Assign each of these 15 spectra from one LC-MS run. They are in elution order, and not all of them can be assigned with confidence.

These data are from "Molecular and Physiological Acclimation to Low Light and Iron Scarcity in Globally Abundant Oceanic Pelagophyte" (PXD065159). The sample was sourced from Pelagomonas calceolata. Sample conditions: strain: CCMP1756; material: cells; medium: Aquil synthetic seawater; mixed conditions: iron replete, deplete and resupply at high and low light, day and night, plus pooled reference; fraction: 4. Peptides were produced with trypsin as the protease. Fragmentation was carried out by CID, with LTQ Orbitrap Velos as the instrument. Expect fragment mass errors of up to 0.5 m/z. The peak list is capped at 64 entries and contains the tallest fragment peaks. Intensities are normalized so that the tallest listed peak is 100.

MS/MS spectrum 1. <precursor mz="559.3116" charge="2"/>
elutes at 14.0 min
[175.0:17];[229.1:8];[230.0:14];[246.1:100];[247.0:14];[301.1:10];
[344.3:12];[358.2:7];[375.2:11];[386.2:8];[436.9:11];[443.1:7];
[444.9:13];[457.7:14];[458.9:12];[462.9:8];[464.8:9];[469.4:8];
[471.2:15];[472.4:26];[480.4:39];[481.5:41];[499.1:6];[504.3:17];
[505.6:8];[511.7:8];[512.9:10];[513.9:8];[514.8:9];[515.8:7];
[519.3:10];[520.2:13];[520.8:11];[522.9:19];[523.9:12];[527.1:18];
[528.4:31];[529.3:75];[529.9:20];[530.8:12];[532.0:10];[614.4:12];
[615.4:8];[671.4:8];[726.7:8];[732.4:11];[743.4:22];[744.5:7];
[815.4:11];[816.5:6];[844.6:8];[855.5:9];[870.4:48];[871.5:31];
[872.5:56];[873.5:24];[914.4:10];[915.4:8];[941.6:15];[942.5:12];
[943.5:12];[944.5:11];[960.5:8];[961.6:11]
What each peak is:
y1 175.0
y2 246.1
y3 375.2
b1 386.2
y4 504.3
b3 614.4
y6 732.4
b4 743.4
b4 isotope 744.5
b5-NH3 855.5
b5 872.5
b5 isotope 873.5
b6 943.5
Suggested sequence: [TMT6plex]-RVEEEAR
Confidence in the match: tentative
Measured neutral mass: 1116.609 Da

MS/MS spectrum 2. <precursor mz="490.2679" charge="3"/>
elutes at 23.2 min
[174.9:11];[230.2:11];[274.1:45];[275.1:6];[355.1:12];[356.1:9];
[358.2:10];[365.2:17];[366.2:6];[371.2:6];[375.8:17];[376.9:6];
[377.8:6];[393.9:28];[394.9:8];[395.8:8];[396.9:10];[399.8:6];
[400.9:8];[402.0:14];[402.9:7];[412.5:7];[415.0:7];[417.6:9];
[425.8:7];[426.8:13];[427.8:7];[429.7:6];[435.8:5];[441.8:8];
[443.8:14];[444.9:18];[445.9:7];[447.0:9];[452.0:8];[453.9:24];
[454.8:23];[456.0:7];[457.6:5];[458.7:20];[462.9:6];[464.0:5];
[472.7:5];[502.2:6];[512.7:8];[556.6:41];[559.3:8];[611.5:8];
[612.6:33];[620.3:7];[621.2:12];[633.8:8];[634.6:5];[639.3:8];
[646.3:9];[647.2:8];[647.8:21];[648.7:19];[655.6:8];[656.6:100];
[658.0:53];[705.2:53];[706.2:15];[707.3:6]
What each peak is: no ion series assigned
Suggested sequence: unidentified
Measured neutral mass: 1467.782 Da

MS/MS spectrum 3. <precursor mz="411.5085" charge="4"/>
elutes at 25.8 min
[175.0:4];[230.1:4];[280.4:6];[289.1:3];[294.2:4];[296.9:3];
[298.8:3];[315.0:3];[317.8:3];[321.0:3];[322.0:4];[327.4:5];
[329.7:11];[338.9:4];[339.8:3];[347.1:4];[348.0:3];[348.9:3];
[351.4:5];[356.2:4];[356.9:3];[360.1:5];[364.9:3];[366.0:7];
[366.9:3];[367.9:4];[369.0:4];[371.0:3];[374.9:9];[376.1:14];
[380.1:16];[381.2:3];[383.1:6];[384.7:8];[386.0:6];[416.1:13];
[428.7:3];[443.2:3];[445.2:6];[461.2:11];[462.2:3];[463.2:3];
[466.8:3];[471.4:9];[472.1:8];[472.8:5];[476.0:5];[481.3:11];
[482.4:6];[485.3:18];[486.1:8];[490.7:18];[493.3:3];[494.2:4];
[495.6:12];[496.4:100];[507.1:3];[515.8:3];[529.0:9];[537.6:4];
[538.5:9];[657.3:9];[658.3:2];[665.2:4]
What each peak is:
y1 175.0
y3 289.1
b4++ 416.1
y5 461.2
y5 isotope 462.2
b10+++ 471.4
y11++ 529.0
y7 657.3
Suggested sequence: [TMT6plex]-K[TMT6plex]ATARPVTAGGR
Confidence in the match: firm
Species: Pelagomonas calceolata
Measured neutral mass: 1642.005 Da

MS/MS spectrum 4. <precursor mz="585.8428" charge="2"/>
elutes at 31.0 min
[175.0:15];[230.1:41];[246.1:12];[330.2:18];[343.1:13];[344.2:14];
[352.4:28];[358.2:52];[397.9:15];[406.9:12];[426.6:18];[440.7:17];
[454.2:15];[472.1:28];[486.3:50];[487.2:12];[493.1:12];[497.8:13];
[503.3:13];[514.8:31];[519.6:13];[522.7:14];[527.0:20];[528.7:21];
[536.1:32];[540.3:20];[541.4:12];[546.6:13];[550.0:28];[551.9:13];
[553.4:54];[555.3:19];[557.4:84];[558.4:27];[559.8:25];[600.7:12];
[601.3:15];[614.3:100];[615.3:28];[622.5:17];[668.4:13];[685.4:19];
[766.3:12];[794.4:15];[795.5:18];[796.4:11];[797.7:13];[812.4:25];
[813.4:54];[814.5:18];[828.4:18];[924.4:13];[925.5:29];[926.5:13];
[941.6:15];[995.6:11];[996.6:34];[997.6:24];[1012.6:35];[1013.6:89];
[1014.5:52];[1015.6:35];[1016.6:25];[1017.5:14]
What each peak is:
y1 175.0
y2 246.1
a1 330.2
y6++ 343.1
b1 358.2
b2 486.3
b2 isotope 487.2
y5-NH3 540.3
y5 557.4
y5 isotope 558.4
b3 614.3
b3 isotope 615.3
y6-NH3 668.4
y6 685.4
b5-H2O 794.4
y7-H2O or b5-NH3 795.5
b5 812.4
y7 813.4
y7 isotope 814.5
b6 925.5
b6 isotope 926.5
b7 996.6
b7 isotope 997.6
Suggested sequence: [TMT6plex]-QQQPTLAR
Confidence in the match: good
Species: Pelagomonas calceolata
Measured neutral mass: 1169.671 Da

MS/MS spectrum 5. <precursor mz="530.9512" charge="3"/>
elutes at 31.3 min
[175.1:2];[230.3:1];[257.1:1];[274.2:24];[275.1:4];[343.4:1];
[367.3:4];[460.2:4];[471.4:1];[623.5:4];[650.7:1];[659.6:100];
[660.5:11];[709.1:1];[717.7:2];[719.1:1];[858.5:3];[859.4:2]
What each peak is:
y2 274.2
y6++ 367.3
b2 471.4
b11++ 659.6
b7 858.5
b7 isotope 859.4
Suggested sequence: [TMT6plex]-LQGGGTDSTRDVR
Confidence in the match: good
Species: Pelagomonas calceolata
Measured neutral mass: 1589.832 Da

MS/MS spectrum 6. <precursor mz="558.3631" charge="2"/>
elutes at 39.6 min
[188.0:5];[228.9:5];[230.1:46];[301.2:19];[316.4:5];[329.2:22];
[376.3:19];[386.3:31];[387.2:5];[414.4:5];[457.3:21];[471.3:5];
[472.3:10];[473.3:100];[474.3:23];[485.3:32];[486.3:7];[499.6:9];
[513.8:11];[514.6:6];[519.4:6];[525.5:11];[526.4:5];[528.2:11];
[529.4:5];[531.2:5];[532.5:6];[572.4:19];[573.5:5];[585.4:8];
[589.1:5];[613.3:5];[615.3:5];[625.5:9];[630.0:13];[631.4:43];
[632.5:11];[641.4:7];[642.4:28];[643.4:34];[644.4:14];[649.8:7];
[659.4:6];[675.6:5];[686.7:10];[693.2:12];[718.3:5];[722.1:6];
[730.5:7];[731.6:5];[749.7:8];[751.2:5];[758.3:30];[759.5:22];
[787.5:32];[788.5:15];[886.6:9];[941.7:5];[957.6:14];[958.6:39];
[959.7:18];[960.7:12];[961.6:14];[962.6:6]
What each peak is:
a1 301.2
y4++ 316.4
b1 329.2
y1 376.3
b2 386.3
b2 isotope 387.2
a3 457.3
y2 473.3
y2 isotope 474.3
b3 485.3
b3 isotope 486.3
b4 572.4
b4 isotope 573.5
y4-H2O 613.3
y4 631.4
y4 isotope 632.5
b5 643.4
b5 isotope 644.4
y5 730.5
y6 787.5
y6 isotope 788.5
Suggested sequence: [TMT6plex]-VGVSAPK[TMT6plex]
Confidence in the match: good
Species: Pelagomonas calceolata
Measured neutral mass: 1114.712 Da

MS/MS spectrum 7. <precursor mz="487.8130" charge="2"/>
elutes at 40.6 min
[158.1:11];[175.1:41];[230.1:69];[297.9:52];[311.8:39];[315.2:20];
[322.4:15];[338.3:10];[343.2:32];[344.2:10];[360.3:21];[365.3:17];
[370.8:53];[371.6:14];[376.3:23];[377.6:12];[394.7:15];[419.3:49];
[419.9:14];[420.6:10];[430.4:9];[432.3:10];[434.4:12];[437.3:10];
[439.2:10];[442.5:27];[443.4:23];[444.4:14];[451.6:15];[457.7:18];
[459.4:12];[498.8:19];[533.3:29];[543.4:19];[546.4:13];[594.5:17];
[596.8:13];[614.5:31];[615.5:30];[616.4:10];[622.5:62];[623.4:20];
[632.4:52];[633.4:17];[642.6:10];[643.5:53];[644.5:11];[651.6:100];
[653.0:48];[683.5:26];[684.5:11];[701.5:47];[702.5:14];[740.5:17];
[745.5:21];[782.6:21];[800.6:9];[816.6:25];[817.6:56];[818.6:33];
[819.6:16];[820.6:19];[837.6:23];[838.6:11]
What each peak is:
y1-NH3 158.1
y1 175.1
a1 315.2
b1 343.2
y4 432.3
b2 442.5
y5 533.3
b3 543.4
b4 614.5
y6 632.4
y6 isotope 633.4
b5-H2O 683.5
b5-H2O isotope 684.5
b5 701.5
b5 isotope 702.5
b6-H2O 782.6
b6 800.6
Suggested sequence: [TMT6plex]-IVTASVR
Confidence in the match: good
Species: Pelagomonas calceolata
Measured neutral mass: 973.611 Da

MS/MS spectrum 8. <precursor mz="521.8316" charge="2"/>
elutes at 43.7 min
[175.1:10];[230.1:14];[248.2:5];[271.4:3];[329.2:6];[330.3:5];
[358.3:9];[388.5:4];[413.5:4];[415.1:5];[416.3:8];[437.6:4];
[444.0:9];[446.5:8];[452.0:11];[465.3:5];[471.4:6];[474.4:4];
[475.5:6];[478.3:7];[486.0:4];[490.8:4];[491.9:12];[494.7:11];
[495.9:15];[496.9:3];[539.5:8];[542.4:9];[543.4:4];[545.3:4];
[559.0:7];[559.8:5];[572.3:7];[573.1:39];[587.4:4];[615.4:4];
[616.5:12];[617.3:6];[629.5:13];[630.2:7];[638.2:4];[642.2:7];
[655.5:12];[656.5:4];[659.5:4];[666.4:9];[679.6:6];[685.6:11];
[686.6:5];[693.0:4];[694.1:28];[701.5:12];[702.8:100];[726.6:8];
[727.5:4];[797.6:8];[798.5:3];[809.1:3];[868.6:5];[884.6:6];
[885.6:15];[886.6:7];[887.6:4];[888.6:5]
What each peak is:
y1 175.1
b1 358.3
b2 471.4
b3 542.4
b3 isotope 543.4
y6 572.3
b4 655.5
b4 isotope 656.5
y7 685.6
y7 isotope 686.6
b5 726.6
b5 isotope 727.5
b6 797.6
b6 isotope 798.5
b7 868.6
Suggested sequence: [TMT6plex]-QLALAAAR
Confidence in the match: good
Species: Pelagomonas calceolata
Measured neutral mass: 1041.649 Da

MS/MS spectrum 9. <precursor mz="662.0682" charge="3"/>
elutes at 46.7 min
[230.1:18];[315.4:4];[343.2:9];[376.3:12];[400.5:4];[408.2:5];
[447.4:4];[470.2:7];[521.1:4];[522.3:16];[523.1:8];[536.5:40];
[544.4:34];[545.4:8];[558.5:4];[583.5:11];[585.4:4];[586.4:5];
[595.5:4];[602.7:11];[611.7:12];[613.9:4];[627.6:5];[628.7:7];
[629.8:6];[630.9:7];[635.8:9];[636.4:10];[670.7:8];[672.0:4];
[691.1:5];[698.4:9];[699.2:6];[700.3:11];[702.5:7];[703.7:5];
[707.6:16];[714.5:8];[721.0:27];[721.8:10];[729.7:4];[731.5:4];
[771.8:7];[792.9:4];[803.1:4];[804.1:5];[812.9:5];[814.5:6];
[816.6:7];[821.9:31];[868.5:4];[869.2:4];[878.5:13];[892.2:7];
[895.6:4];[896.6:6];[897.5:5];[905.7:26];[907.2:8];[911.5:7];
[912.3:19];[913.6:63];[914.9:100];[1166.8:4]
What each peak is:
b1 343.2
y1 376.3
y2 447.4
b5++ 536.5
y3 544.4
y3 isotope 545.4
a3 558.5
b3 586.4
y8++ 635.8
y9++ 700.3
y5 702.5
b4 714.5
b9++ 721.0
y6 816.6
y11++ 821.9
y7 913.6
Suggested sequence: [TMT6plex]-LGWQK[TMT6plex]PNGTPAK[TMT6plex]
Confidence in the match: firm
Species: Pelagomonas calceolata
Measured neutral mass: 1983.183 Da

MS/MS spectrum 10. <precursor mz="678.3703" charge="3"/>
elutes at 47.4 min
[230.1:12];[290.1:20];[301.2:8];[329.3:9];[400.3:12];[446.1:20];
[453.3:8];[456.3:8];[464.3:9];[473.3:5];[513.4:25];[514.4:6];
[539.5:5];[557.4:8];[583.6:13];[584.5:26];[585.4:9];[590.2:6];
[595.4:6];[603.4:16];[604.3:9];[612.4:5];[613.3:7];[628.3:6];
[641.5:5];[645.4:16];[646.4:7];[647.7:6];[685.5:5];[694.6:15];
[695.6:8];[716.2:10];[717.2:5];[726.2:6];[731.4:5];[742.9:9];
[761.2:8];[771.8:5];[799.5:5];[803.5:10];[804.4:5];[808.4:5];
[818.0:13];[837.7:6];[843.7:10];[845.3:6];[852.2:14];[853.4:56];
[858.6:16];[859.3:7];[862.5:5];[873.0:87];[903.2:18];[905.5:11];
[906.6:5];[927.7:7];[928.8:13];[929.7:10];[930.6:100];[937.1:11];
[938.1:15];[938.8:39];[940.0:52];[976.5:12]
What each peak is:
y2 290.1
a1 301.2
b1 329.3
b2 400.3
b3 513.4
b3 isotope 514.4
b4 584.5
b4 isotope 585.4
y5 603.4
b5 685.5
b11++ 716.2
b6 799.5
y15++ 853.4
y7-NH3 905.5
y7-NH3 isotope 906.6
b7 927.7
y8-NH3 976.5
Suggested sequence: [TMT6plex]-VALATNQLAYRPSEDR
Confidence in the match: good
Species: Pelagomonas calceolata
Measured neutral mass: 2032.089 Da

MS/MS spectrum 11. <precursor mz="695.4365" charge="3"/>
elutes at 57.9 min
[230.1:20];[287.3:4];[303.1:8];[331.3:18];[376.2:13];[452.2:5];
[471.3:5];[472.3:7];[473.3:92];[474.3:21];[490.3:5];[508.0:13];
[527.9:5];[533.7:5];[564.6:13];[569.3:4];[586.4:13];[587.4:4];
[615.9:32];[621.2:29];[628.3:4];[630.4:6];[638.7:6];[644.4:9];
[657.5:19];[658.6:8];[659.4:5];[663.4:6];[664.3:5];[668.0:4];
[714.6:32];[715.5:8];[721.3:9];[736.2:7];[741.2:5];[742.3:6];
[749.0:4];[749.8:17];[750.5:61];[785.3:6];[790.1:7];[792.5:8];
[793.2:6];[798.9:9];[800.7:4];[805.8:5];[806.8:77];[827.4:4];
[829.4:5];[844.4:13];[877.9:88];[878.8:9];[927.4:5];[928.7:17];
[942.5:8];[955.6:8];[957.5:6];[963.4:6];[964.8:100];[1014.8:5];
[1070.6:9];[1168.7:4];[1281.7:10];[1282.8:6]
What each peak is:
b1 331.3
y1 376.2
y2 473.3
y2 isotope 474.3
y5++ 508.0
y6++ 564.6
y3 586.4
y3 isotope 587.4
y7++ 621.2
b4 644.4
y4 657.5
y4 isotope 658.6
b9++ 714.6
y9++ 721.3
b10++ 749.8
b11++ 806.8
b6 844.4
y12++ 877.9
b7 957.5
y5 1014.8
b8 1070.6
Suggested sequence: [TMT6plex]-TPSEAELLK[TMT6plex]AIPK[TMT6plex]
Confidence in the match: firm
Measured neutral mass: 2083.288 Da

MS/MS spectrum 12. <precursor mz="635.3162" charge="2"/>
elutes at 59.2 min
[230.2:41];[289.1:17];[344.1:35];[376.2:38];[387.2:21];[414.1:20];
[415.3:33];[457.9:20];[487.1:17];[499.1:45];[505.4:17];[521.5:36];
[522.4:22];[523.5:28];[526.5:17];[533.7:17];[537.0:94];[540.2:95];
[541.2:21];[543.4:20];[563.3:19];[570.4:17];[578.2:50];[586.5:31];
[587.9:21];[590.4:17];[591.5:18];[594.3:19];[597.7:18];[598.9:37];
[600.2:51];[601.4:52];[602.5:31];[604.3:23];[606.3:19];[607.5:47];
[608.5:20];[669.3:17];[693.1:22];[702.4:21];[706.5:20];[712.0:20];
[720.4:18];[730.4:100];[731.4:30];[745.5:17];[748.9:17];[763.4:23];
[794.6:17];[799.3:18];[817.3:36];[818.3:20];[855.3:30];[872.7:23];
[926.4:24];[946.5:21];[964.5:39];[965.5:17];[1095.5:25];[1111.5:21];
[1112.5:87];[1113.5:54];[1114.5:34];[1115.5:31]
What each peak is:
y2-NH3 289.1
b1 344.1
a2 387.2
b2 415.3
y4 540.2
y4 isotope 541.2
b3 601.4
y5 669.3
b4 730.4
b4 isotope 731.4
b5-H2O 799.3
b5 817.3
b5 isotope 818.3
y6 855.3
y7 926.4
b6-H2O 946.5
b6 964.5
b6 isotope 965.5
b7 1095.5
Suggested sequence: [TMT6plex]-NAWESFMR
Confidence in the match: firm
Measured neutral mass: 1268.618 Da

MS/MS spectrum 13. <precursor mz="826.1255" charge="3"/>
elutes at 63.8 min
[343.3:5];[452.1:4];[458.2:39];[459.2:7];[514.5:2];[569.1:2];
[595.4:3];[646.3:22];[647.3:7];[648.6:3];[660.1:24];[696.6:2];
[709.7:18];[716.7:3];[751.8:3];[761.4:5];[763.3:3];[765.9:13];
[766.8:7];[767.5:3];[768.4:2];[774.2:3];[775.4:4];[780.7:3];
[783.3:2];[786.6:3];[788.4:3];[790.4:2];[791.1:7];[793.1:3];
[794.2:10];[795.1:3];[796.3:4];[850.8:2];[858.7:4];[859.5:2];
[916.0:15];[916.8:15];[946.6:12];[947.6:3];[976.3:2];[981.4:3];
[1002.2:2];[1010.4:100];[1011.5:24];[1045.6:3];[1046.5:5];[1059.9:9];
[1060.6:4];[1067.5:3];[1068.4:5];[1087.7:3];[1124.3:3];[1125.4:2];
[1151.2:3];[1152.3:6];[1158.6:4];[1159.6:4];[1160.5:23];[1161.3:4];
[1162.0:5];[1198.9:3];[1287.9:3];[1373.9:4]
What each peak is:
b1 343.3
b2 458.2
b2 isotope 459.2
y5 646.3
y5 isotope 647.3
b7++ 660.1
b8++ 709.7
y6 761.4
b9++ 765.9
b10++ 794.2
b11++ 858.7
b12++ 916.0
y8 946.6
y8 isotope 947.6
y15++ 1010.4
b14++ 1045.6
y10 1158.6
y10 isotope 1159.6
y11 1287.9
Suggested sequence: [TMT6plex]-LDPNK[TMT6plex]YEVLGQDMQVLR
Confidence in the match: firm
Measured neutral mass: 2475.355 Da

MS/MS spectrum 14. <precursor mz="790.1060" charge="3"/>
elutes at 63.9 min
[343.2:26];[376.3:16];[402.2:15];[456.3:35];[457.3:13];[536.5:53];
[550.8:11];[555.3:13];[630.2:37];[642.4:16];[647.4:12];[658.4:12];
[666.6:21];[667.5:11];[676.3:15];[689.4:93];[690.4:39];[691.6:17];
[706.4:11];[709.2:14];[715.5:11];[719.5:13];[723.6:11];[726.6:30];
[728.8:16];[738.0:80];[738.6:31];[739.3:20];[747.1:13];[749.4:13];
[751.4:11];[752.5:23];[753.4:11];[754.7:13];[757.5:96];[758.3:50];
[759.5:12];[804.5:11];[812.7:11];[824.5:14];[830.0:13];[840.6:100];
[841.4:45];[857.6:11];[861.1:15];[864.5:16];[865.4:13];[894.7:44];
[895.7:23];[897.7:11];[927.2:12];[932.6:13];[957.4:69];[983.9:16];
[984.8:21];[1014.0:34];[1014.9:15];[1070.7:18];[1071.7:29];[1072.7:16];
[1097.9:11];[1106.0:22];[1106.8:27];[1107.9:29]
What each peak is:
b1 343.2
y4 402.2
b2 456.3
b2 isotope 457.3
y12++ 630.2
b4 666.6
b4 isotope 667.5
y7 689.4
y7 isotope 690.4
y14++ 738.0
y8 804.5
b13++ 840.6
b6 894.7
b6 isotope 895.7
y9 932.6
y18++ 957.4
y19++ 1014.0
b19++ 1097.9
Suggested sequence: [TMT6plex]-LLPLLDSEGRLQDGTEVGAR
Confidence in the match: good
Species: Pelagomonas calceolata
Measured neutral mass: 2367.296 Da

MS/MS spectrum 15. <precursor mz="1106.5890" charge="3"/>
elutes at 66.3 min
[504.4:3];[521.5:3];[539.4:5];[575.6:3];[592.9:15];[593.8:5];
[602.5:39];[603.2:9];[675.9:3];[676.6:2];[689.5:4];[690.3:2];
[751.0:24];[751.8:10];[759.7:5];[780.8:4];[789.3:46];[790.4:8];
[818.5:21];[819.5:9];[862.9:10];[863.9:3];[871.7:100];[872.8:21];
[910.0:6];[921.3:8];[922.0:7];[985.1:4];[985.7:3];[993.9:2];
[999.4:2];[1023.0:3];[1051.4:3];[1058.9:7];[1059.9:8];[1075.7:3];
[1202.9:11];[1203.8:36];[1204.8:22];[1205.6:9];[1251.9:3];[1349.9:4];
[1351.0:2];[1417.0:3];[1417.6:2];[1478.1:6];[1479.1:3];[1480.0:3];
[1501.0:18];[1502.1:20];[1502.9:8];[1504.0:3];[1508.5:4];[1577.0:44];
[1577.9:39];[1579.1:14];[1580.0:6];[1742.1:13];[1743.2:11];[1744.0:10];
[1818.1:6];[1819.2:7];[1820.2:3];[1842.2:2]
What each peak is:
y2 504.4
y3 575.6
y9++ 602.5
b5 689.5
b5 isotope 690.3
y12++ 751.0
y5 or b13++ 789.3
b6 818.5
b6 isotope 819.5
y15-H2O++ 862.9
y15++ 871.7
y16++ 921.3
y17++ 985.1
b18++ 1023.0
a9 1075.7
y9 1203.8
y9 isotope 1204.8
b11 1349.9
b11 isotope 1351.0
b12 1478.1
b12 isotope 1479.1
y12 1501.0
y12 isotope 1502.1
b13 1577.0
b13 isotope 1577.9
y15 1742.1
y15 isotope 1743.2
b16 1818.1
b16 isotope 1819.2
Suggested sequence: [TMT6plex]-ASLGMEPSTVFQVPGSPEAPPGYTLAQK[TMT6plex]
Confidence in the match: good
Measured neutral mass: 3316.745 Da